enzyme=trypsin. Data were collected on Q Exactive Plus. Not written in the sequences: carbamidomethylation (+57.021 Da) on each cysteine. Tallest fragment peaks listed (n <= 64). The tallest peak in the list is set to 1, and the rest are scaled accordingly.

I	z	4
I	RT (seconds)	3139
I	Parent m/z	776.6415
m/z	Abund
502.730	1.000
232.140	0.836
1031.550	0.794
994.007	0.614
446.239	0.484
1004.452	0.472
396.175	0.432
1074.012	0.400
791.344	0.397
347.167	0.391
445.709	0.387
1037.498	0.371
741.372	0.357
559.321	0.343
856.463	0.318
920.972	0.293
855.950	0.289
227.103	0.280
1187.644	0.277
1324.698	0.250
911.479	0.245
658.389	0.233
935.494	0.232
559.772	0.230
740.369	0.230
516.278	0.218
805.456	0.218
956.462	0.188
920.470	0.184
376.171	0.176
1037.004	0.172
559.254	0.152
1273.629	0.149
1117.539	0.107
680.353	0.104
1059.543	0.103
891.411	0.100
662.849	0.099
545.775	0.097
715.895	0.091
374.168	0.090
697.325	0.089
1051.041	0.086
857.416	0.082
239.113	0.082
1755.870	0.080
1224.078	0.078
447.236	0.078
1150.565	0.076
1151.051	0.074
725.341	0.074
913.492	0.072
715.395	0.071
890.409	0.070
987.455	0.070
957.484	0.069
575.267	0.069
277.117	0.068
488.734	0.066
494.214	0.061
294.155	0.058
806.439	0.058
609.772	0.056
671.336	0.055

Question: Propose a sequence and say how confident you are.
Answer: THHQATDVNIFEGMVVHGVPEFVIVN[+0.9840]GR, near certain

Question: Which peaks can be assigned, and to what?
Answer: 232.140 y2; 347.167 y3; 446.239 y4; 559.321 y5; 658.389 y6; 805.456 y7; 1031.550 y9; 516.278 y9++; 1187.644 y11; 1324.698 y12; 662.849 y12++; 855.950 y16++; 920.470 y17++; 994.007 y18++; 239.113 b2; 376.171 b3; 575.267 b5; 791.344 b7; 396.175 b7++; 890.409 b8; 445.709 b8++; 1004.452 b9; 502.730 b9++; 1117.539 b10; 697.325 b12++; 987.455 b18++; 1037.004 b19++; 911.479 y17-H2O++; 494.214 b9-NH3++; 227.103 internal PE; 277.117 internal FE; 294.155 internal VHG; 374.168 internal PEF; 920.972 y17++ 13C; 1037.498 b19++ 13C

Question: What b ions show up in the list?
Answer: b2, b3, b5, b7, b8, b9, b10, b12, b18 and b19.

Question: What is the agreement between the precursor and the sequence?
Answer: theoretical_mz=776.6409; error=+0.8 ppm.

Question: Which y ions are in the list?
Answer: y2, y3, y4, y5, y6, y7, y9, y11, y12, y16, y17 and y18.

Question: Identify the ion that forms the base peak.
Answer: The peak at m/z 502.730 comes from b9++, that is, the first 9 residues (THHQATDVN), charge 2+.